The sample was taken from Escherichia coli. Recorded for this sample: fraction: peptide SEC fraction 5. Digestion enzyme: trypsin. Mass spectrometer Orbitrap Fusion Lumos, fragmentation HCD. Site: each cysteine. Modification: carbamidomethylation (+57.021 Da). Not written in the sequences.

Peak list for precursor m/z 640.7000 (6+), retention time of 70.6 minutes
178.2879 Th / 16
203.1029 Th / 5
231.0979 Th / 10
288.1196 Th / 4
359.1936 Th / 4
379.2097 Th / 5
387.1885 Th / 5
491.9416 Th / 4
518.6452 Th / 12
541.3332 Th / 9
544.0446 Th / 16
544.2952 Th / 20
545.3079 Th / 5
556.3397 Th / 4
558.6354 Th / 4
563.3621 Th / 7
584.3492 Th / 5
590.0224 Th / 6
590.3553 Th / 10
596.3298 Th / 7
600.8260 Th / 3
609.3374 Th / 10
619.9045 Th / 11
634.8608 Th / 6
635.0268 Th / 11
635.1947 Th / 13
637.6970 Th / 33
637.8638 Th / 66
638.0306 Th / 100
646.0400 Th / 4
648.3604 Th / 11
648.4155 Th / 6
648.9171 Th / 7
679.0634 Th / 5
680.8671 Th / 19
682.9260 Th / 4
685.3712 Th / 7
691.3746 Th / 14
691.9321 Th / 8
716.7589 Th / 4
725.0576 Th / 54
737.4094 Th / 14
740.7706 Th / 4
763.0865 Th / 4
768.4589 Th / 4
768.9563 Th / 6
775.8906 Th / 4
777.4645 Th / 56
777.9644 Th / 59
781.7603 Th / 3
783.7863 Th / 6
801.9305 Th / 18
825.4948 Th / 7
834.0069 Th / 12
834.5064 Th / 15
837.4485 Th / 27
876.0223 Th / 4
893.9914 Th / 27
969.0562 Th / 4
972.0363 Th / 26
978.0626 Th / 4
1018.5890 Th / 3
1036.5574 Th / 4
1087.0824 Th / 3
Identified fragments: [(545.3079, "y9++"), (609.3374, "y10++"), (680.8671, "y11++"), (737.4094, "y12++"), (491.9416, "y12+++"), (801.9305, "y13++"), (837.4485, "y14++"), (558.6354, "y14+++"), (893.9914, "y15++"), (596.3298, "y15+++"), (972.0363, "y17++"), (648.3604, "y17+++"), (1036.5574, "y18++"), (691.3746, "y18+++"), (1087.0824, "y19++"), (725.0576, "y19+++"), (781.7603, "y21+++"), (379.2097, "b4+"), (563.3621, "b11++"), (619.9045, "b12++"), (648.4155, "b13++"), (691.9321, "b14++"), (777.4645, "b16++"), (518.6452, "b16+++"), (834.0069, "b17++"), (556.3397, "b17+++"), (590.0224, "b18+++"), (600.8260, "y10-NH3++"), (682.9260, "b14-H2O++"), (768.4589, "b16-H2O++"), (768.9563, "b16-NH3++"), (825.4948, "b17-NH3++"), (876.0223, "b18-NH3++"), (969.0562, "b20-NH3++"), (1018.5890, "b21-NH3++"), (637.6970, "precursor-H2O^6"), (637.8638, "precursor-NH3^6"), (203.1029, "TE-CO internal"), (231.0979, "TE internal"), (288.1196, "TEG internal"), (387.1885, "TEGV internal"), (590.3553, "b18+++ M+1"), (638.0306, "precursor-NH3^6 M+1"), (648.9171, "b13++ M+1"), (777.9644, "b16++ M+1"), (834.5064, "b17++ M+1")]
Best match: GLAHPLKPVVLLGSNGLTEGVLAEIE[Methyl]QALEHHELIK - long shot, 35%
Neutral mass: 3838.156 Da